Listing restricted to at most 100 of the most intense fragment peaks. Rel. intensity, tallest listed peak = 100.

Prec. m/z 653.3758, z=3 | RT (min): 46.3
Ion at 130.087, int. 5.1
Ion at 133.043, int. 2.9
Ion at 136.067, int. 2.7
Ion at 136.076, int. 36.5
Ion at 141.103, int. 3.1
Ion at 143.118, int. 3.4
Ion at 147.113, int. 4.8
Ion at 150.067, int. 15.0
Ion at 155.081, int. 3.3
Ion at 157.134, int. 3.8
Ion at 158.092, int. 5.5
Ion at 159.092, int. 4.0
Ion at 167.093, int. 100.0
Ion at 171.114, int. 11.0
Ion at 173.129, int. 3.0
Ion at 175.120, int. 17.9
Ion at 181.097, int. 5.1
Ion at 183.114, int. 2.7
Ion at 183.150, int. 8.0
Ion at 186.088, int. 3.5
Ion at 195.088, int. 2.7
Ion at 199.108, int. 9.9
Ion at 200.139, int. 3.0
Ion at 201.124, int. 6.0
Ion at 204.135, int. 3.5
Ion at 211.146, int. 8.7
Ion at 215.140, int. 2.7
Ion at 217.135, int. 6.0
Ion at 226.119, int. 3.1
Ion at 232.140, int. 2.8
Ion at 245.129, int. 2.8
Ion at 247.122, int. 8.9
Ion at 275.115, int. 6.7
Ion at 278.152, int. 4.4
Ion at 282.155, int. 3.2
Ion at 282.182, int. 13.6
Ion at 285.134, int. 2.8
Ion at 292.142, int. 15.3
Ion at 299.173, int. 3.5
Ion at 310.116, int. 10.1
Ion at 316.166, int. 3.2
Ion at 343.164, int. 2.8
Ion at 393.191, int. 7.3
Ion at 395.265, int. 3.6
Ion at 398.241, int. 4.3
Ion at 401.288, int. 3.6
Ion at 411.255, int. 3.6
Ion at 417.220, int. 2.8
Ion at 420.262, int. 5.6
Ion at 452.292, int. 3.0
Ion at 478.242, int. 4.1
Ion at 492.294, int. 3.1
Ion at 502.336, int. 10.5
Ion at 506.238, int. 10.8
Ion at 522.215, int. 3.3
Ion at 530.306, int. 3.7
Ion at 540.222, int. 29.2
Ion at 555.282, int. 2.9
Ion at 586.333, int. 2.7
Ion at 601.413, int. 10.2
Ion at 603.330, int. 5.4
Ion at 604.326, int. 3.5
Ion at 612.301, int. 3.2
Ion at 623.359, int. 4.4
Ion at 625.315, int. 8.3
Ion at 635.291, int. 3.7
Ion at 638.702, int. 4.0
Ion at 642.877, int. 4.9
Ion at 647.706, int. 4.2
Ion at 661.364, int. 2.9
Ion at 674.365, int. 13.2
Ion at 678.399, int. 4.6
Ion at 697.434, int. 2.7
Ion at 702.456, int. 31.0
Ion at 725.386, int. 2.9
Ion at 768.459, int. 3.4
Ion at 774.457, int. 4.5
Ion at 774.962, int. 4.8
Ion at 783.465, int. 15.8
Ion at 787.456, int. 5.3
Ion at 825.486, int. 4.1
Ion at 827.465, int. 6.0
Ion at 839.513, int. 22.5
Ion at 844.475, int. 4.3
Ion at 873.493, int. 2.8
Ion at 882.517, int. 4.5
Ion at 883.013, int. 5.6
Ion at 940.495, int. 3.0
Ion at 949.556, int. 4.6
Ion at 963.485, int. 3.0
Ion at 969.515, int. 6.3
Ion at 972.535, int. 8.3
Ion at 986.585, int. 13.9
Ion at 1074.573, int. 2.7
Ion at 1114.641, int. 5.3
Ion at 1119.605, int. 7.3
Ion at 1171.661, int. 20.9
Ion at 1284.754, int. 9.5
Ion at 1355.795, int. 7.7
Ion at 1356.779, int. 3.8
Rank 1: H(+57.02)PTPLALGQFHTVTLLR
Reliability: 65%
Alternative assignments: (+57.02)-HPTPLALGQFHTVTLLR, probability 25%
Positional isomers that this scan does not fully resolve.
Protein: Basement membrane-specific heparan sulfate proteoglycan core protein (Hspg2, Q05793); Precursor neutral mass: 1957.106 Da
Annotation for the leading candidate: LG-CO internal at 143.12, y1-NH3+ at 158.09, a1+ at 167.09, LG internal at 171.11, TV-CO internal at 173.13, y1+ at 175.12, PT-H2O internal at 181.10, TV-H2O internal at 183.11, PL-CO internal at 183.15, GQ internal at 186.09, PT internal at 199.11, TV internal at 201.12, PL internal at 211.15, TL internal at 215.14, PLA internal at 282.18, FH internal at 285.13, b2+ at 292.14, LGQ internal at 299.17, b3+ at 393.19, PLAL internal at 395.27, y3+ at 401.29, y7-H2O++ at 411.26, y7++ at 420.26, PLALG internal at 452.29, y4+ at 502.34, y10++ at 586.33, y5+ at 601.41, b5+ at 603.33, y11++ at 642.88, precursor-NH3+++ at 647.71, b6+ at 674.37, y12++ at 678.40, y6+ at 702.46, y14-H2O++ at 774.46, y14-NH3++ at 774.96, y14++ at 783.47, b7+ at 787.46, y15-NH3++ at 825.49, y7+ at 839.51, b8+ at 844.48, y16++ at 882.52, y16++ 13C at 883.01, b9+ at 972.54, y8+ at 986.59, y9+ at 1114.64, b10+ at 1119.61, y10+ at 1171.66, y11+ at 1284.75, y12+ at 1355.80

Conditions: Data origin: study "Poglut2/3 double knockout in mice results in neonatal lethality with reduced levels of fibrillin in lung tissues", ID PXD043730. The origin of the sample is Mus musculus. The peptides result from digestion with trypsin. These are HCD spectra acquired on Q Exactive.